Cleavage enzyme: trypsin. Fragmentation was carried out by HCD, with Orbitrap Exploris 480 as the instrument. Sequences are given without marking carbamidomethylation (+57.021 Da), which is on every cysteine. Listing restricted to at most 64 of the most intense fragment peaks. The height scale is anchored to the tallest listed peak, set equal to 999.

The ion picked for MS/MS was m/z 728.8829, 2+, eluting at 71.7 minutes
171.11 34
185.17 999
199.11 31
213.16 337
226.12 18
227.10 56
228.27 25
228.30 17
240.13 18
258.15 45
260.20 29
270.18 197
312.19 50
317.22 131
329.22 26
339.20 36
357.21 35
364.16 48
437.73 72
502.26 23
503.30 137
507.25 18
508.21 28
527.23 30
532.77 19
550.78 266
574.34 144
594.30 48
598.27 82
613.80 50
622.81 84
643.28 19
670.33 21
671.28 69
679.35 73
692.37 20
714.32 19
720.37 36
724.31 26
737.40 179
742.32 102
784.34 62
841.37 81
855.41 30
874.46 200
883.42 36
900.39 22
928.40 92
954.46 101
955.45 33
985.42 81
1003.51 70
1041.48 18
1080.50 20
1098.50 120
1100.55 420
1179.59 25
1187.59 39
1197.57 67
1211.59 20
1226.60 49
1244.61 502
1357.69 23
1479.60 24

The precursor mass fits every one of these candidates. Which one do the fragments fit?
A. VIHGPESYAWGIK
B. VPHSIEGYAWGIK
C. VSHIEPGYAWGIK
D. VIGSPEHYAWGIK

(D)

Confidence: firm, 99%
Peak labels:
171.11: internal IG
185.17: a2
199.11: internal PE-CO
213.16: b2
227.10: internal PE
240.13: internal IGS-H2O
258.15: internal IGS
260.20: y2
270.18: b3
317.22: y3
329.22: a4
339.20: b4-H2O
357.21: b4
364.16: internal PEH
437.73: y7^2
503.30: y4
527.23: internal PEHY
550.78: y9^2
574.34: y5
594.30: y10^2
613.80: y11-H2O^2
622.81: y11^2
679.35: y12^2
720.37: b7
737.40: y6
784.34: internal PEHYAW
874.46: y7
883.42: b8
1100.55: y9
1187.59: y10
1197.57: b11
1226.60: y11-H2O
1244.61: y11
1357.69: y12